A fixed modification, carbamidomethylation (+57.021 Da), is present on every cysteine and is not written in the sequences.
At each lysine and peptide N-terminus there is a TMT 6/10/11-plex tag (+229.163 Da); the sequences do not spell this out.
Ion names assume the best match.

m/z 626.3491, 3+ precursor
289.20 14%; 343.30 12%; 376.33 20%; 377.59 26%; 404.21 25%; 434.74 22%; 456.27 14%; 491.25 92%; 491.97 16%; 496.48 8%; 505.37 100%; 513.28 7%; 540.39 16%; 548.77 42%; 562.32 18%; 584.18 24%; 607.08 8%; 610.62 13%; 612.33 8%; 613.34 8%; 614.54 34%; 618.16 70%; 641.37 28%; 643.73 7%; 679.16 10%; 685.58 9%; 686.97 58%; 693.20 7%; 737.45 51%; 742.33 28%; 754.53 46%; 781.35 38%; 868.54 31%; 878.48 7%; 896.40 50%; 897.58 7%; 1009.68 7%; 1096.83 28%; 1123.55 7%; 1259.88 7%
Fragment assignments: 289.20 = y2, 404.21 = y3, 781.35 = y6, 896.40 = y7, 1009.68 = y8, 1123.55 = y9, 562.32 = y9++, 343.30 = b1, 456.27 = b2, 641.37 = b4, 754.53 = b5, 868.54 = b6, 434.74 = b6++, 491.25 = b7++, 548.77 = b8++, 1259.88 = b9, 686.97 = b10++, 737.45 = b11++, 878.48 = y7-H2O, 496.48 = y8-H2O++, 505.37 = y8++ or y4, 897.58 = y7 M+1
Best match: IIQGLNLDYITDNR
Confidence in the match: 99%
Mods: only the fixed ones
From protein: Arf/Sar family (PAPYR_5737, A0ABQ8UMG8)
Taxon: Paratrimastix pyriformis
Measured neutral mass: 1876.025 Da
Order not shown by the fragments: Q3-G4, N13-R14

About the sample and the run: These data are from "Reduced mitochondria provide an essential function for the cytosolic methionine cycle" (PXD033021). Sample from Paratrimastix pyriformis. Experimental condition: material: cells; tmt channels: differential centrifugation subcellular fractions (LOPIT). The digestion used trypsin. Instrument = Orbitrap Fusion; fragmentation = CID. Fragments were measured at unit resolution, so match them within 0.5 m/z.